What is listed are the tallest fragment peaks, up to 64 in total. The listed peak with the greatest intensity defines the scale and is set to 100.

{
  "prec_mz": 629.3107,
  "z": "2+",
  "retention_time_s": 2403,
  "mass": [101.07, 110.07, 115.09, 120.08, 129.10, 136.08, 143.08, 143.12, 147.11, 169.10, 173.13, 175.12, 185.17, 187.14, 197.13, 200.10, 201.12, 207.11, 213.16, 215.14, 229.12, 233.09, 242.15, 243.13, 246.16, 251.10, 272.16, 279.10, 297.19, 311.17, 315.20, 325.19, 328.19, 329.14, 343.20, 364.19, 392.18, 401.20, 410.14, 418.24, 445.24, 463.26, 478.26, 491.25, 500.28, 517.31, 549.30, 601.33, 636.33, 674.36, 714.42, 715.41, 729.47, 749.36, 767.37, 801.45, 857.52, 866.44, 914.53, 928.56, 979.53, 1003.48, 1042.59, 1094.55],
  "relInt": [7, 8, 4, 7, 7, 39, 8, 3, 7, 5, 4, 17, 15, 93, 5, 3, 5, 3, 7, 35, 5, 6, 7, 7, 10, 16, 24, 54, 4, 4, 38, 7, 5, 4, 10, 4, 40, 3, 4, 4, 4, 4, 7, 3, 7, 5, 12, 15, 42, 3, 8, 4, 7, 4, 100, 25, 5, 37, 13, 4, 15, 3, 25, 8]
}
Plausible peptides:
  YDLVMSATTTR, 99%
PTMs: none; Chemical formula: C53H88N14O19S; Calculated monoisotopic mass: 1256.6071 Da; Precursor error: -0.2 ppm; Backbone bonds with an ion: 8 of 10; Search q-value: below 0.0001; From protein: Lipoprotein (FRAAL4565, Q0RH27); Position in protein: 83-93
Assigned peaks:
* 767.37 = y7
* 279.10 = b2
* 636.33 = y6
* 392.18 = b3
* 136.08 = Imm-Y
* 866.44 = y8
* 175.12 = y1
* 251.10 = a2
* 185.17 = int LV-CO
* 979.53 = y9
* 549.30 = y5
* 1094.55 = y10
* 478.26 = y4
* 213.16 = int LV
* 229.12 = int DL
* 201.12 = int DL-CO
* 328.19 = int DLV
* 463.26 = a4
* 364.19 = a3
* 749.36 = y7-H2O
* 491.25 = b4
Looks chimeric with: TLGALSITGQPAK, charge 2, m/z 628.87; its peaks: y1 147.11, b2 215.14, b3 272.16, y3 315.20, b4 343.20, y5 500.28, y6 601.33, y7 714.42, y8 801.45, y9 914.53, y11 1042.59

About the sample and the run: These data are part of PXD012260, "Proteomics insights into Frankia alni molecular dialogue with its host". Sample origin: Frankia alni ACN14a. Conditions of this sample: strain: ACN14a. The proteins had been digested by trypsin. Run on Q Exactive.